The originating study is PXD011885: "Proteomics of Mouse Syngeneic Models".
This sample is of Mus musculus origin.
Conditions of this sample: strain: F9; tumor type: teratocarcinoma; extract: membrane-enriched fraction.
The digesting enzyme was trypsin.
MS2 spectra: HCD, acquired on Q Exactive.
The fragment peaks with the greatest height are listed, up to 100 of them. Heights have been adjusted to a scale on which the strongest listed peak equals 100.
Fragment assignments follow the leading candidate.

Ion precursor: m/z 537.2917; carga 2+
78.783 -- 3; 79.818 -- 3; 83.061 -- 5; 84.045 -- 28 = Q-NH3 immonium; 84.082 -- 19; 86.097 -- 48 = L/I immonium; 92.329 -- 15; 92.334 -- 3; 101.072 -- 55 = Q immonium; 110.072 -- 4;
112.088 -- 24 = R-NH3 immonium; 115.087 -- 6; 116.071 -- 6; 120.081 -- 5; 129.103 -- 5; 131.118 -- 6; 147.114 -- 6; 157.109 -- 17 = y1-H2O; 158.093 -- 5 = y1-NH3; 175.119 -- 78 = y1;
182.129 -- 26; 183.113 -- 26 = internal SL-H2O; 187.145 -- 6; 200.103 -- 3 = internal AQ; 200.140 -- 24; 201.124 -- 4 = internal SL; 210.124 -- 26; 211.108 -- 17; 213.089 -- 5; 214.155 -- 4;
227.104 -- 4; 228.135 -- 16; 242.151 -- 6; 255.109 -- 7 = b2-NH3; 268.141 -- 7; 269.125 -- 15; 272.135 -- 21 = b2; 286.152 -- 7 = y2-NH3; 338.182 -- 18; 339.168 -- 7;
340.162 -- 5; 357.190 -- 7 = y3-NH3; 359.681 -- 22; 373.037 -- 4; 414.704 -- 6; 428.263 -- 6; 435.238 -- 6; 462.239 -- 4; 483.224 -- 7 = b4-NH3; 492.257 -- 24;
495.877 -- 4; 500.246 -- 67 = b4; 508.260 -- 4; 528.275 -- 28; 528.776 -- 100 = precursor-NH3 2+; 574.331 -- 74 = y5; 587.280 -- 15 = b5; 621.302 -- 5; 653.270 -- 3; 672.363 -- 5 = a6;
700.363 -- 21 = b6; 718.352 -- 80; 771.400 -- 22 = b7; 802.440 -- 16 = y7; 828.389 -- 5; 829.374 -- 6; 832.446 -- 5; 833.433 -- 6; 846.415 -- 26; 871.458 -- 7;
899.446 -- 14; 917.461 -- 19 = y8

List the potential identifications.
RDIDSLAQR (confidence 99%)

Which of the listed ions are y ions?
y1, y5, y7 and y8.

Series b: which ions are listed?
b2, b4, b5, b6 and b7.

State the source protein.
Protein ERGIC-53 (Lman1, Q9D0F3), residues 455 to 463.

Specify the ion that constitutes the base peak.
The peak at m/z 528.776 belongs to precursor-NH3 2+, i.e. the whole peptide after loss of ammonia.